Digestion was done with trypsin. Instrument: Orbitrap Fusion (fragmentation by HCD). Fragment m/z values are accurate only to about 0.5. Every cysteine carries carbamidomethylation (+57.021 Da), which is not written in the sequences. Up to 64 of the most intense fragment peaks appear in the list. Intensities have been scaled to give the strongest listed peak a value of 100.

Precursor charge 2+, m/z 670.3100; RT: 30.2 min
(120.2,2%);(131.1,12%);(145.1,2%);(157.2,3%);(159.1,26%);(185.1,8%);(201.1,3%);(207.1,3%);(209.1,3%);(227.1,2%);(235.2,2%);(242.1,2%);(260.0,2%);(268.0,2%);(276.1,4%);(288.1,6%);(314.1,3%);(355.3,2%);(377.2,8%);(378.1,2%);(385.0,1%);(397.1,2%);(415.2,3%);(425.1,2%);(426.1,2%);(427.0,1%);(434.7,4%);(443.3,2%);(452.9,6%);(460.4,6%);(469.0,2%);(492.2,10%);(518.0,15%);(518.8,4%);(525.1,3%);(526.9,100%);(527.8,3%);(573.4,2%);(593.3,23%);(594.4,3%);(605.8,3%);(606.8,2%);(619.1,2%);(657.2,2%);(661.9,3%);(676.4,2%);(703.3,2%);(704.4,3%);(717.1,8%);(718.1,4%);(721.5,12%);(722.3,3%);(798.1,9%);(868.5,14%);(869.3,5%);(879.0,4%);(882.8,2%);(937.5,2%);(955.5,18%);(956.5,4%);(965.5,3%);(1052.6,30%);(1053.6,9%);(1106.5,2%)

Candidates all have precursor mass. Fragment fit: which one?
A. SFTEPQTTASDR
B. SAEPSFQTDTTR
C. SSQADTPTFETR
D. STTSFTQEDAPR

Option B.

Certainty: almost certain, 99%
Peaks accounted for: imm(F) at 120.2, a2 at 131.1, y1-H2O at 157.2, b2 at 159.1, y2 at 276.1, b3 at 288.1, y3 at 377.2, y3 13C at 378.1, y7++ at 434.7, y4 at 492.2, y9-H2O++ at 518.0, y9++ at 526.9, y5 at 593.3, y5 13C at 594.4, y6-NH3 at 704.4, y6 at 721.5, y6 13C at 722.3, y7 at 868.5, y7 13C at 869.3, y8 at 955.5, y8 13C at 956.5, y9 at 1052.6, y9 13C at 1053.6